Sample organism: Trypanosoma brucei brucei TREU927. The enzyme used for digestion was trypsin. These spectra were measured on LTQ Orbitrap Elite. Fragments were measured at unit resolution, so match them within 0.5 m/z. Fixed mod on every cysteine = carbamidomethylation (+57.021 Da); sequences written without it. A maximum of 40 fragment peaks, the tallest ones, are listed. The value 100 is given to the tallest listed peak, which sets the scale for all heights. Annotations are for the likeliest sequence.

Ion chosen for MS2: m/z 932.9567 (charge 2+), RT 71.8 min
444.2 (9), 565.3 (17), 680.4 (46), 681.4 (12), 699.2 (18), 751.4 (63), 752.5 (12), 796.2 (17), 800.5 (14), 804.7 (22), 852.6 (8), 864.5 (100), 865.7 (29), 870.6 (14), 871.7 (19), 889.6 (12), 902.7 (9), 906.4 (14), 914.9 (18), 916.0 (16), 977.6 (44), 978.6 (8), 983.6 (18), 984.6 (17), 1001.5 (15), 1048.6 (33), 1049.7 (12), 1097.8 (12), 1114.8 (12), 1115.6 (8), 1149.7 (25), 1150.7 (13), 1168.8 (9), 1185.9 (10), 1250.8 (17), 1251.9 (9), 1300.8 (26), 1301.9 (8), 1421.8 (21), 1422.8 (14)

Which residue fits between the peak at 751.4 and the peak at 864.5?
Between the peaks lies a gap of 113.1, matching leucine or isoleucine (L/I), for which the residue mass is 113.1.

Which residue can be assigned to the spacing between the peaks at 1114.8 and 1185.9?
Gap of 71.1 observed, consistent with residue mass 71.0 for alanine (A).

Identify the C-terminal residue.
Arginine, i.e. R.

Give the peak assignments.
565.3 y4
680.4 y5 +D
751.4 y6 +A
864.5 y7 +L
977.6 y8 +I
1048.6 y9 +A
1149.7 y10 +T
1250.8 y11 +T
1421.8 y13 +GN
804.7 y14++ +W
889.6 y16++ +GL
444.2 b4
1001.5 b10
1114.8 b11 +L
1185.9 b12 +A
1300.8 b13 +D
800.5 b8-NH3
870.6 b9-H2O
983.6 b10-H2O
1097.8 b11-NH3
681.4 y5 iso1
752.5 y6 iso1
865.7 y7 iso1
978.6 y8 iso1
1049.7 y9 iso1
1115.6 b11 iso1
1150.7 y10 iso1
1251.9 y11 iso1
1301.9 b13 iso1
1422.8 y13 iso1

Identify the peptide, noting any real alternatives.
1. SGLWGNTTAILADMQMR	confident, 99%

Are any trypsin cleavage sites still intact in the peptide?
No.

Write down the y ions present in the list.
y4, y5, y6, y7, y8, y9, y10, y11, y13, y14 and y16.

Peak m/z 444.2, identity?
At m/z 444.2 the ion is b4, which denotes the first 4 residues (SGLW), charge 1+.

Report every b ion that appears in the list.
b4, b10, b11, b12 and b13.